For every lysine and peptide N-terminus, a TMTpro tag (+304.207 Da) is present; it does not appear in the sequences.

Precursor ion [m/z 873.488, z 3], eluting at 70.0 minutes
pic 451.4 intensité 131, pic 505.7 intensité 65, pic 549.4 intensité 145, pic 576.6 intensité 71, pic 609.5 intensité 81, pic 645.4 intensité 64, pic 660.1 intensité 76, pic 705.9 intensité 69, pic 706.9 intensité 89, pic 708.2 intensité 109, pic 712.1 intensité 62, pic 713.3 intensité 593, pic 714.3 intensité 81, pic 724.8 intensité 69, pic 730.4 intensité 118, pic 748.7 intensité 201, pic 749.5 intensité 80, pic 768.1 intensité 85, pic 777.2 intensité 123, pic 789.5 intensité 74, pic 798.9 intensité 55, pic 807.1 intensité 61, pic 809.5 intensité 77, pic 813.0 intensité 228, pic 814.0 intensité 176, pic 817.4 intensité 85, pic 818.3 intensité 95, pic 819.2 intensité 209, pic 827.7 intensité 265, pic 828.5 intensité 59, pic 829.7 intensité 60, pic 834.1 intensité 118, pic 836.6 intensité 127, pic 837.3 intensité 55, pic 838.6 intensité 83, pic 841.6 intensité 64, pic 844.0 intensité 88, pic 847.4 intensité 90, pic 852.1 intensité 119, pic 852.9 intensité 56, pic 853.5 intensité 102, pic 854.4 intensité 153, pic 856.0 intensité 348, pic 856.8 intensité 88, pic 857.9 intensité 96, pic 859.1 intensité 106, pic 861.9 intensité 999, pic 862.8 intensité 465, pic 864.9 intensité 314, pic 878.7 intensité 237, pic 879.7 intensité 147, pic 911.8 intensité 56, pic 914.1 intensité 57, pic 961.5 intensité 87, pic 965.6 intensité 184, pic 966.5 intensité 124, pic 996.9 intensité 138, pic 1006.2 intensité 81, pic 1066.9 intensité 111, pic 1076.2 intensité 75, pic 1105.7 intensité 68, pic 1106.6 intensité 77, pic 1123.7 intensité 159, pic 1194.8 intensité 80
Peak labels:
- 861.9: b16-18^2+
- 713.3: b12^2+
- 827.7: b15^2+
- 878.7: y6
- 748.7: b13^2+
- 965.6: y7
- 1123.7: y9
- 854.4: y16^2+
- 879.7: y6 isotope
- 549.4: b2
- 451.4: y1
- 966.5: y7 isotope
- 777.2: b14^2+
- 768.1: b14-18^2+
- 609.5: y3
- 1194.8: y10
- 1106.6: y9-17
- 1105.7: y9-18
- 911.8: b6
First choice: LMPPPAVAASNAAGTSPTASAK
Estimated confidence: probable
Also possible: n/a
Modifications: only the fixed ones | Formula: C102[13C]14H194N26[15N]4O35S | Source protein: PNUTSDm protein (PNUTS, Q70HU3) | Precursor neutral mass: 2617.442 Da

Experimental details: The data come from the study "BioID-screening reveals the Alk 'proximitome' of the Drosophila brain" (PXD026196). Derived from Drosophila melanogaster. The sample: material: larval brain; extract: streptavidin pull-down of biotinylated proteins. The peptides come from proteins digested with trypsin. Instrument: Orbitrap Fusion Lumos; fragmentation: CID. Fragments were measured at unit resolution, so match them within 0.5 m/z.